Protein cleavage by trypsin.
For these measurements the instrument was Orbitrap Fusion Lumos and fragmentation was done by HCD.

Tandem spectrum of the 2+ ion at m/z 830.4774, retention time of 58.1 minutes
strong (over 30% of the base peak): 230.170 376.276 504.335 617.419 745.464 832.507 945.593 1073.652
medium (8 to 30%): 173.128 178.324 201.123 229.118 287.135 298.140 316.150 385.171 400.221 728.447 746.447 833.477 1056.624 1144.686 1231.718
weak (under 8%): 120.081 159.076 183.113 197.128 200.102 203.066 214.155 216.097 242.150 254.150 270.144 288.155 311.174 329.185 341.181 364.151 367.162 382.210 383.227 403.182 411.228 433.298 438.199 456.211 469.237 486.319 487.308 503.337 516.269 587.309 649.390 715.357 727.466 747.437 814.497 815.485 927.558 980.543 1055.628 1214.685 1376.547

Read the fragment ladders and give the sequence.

Neutral precursor mass: 1658.940 Da, from m/z 830.4774 at charge 2+.

Reading the y ions from the C-terminus, with water plus a proton (19.018) as the start:
y1 376.276: +357.258 = K(+229.16)
y2 504.335: +128.059 = Q
y3 617.419: +113.084 = L/I
y5 832.507: +215.088 = a gap (could be N + T, or Q + S, in either order)
y6 945.593: +113.086 = L/I
y7 1073.652: +128.059 = Q
y8 1144.686: +71.034 = A
y9 1231.718: +87.032 = S
Delta (MH+ - last y): 428.23 = residues left unassigned

b series, reading in from the N-terminus, initial value a proton (1.007):
b2 229.118: +228.111 = a gap (could be D + L/I, or E + V, or M + P, in either order)
b3 316.150: +87.032 = S
b5 516.269: +200.119 = a gap (could be L/I + S, or T + V, in either order)
b6 587.309: +71.040 = A
b7 715.357: +128.048 = Q

The complement of y 1231.718 lies 113.09 from b 316.150: L/I

Reading, N- to C-terminus: {228.111}SLSAQL{215.088}LQK(tmt) (unresolved stretches are given as masses). Any L could be I.

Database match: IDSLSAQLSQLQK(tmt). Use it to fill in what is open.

228.111 = ID (calculated 228.111)
215.088 = SQ (calculated 215.091)
Total: 1658.941 Da calculated, 1658.940 Da from the precursor.

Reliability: 99%
Peaks accounted for: int SA at 159.076, int AQ at 200.102, a2 at 201.123, int DS at 203.066, int QL-CO at 214.155, int SQ at 216.097, b2 at 229.118, intact tag at 230.170, int QL at 242.150, int SAQ at 287.135, a3 at 288.155, b3-H2O at 298.140, b3 at 316.150, y1 at 376.276, int LSAQ at 400.221, int DSLS at 403.182, b4-H2O at 411.228, y2-NH3 at 487.308, y2 at 504.335, b5 at 516.269, b6 at 587.309, y3 at 617.419, b7 at 715.357, y4-H2O at 727.466, y4-NH3 at 728.447, y5-H2O at 814.497, y5-NH3 at 815.485, y5 at 832.507, y6 at 945.593, y7-NH3 at 1056.624, y7 at 1073.652, y8 at 1144.686, y9-NH3 at 1214.685, y9 at 1231.718